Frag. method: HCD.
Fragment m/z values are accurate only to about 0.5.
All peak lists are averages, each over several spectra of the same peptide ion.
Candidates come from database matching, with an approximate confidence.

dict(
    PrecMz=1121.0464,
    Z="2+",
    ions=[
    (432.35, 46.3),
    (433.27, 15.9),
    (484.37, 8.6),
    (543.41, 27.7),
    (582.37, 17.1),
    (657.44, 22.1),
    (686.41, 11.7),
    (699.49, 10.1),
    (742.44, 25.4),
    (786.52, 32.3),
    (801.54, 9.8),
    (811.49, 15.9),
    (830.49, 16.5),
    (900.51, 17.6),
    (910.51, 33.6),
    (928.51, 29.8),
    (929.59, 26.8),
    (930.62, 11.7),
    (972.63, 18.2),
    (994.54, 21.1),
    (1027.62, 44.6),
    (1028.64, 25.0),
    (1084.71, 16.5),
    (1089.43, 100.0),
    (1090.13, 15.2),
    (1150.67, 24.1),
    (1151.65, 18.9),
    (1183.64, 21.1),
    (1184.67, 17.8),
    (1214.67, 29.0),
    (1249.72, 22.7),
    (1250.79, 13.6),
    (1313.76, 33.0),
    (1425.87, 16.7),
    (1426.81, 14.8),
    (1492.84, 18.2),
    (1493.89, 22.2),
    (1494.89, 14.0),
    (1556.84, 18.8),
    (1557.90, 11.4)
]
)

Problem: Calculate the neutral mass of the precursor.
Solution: It is 2240.078 Da, since (m/z − 1.00728) × 2 gives that value.

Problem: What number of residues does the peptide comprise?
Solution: 21 residues.

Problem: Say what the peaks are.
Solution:
- 582.37: y5
- 1214.67: y11
- 1313.76: y12 +V
- 1556.84: y15 +GSV
- 742.44: b7
- 928.51: b9 +SV
- 1027.62: b10 +V
- 1084.71: b11 +G
- 1183.64: b12 +V
- 1425.87: b14 +EL
- 830.49: b16++ +SM(+15.99)
- 811.49: b8-H2O
- 910.51: b9-H2O
- 801.54: a8
- 900.51: a9
- 657.44: a6 or y12++
- 1028.64: b10 isotope
- 1184.67: b12 isotope
- 1426.81: b14 isotope
- 1557.90: y15 isotope

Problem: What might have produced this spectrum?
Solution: ALFESHGSVVGVELSM(+15.99)YSANK (high, 99%)

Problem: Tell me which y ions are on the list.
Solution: y5, y11, y12 and y15.

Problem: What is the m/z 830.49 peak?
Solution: The ion b16++ accounts for m/z 830.49: the first 16 residues (ALFESHGSVVGVELSM), charge 2+.

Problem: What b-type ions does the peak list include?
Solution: b7, b9, b10, b11, b12, b14 and b16.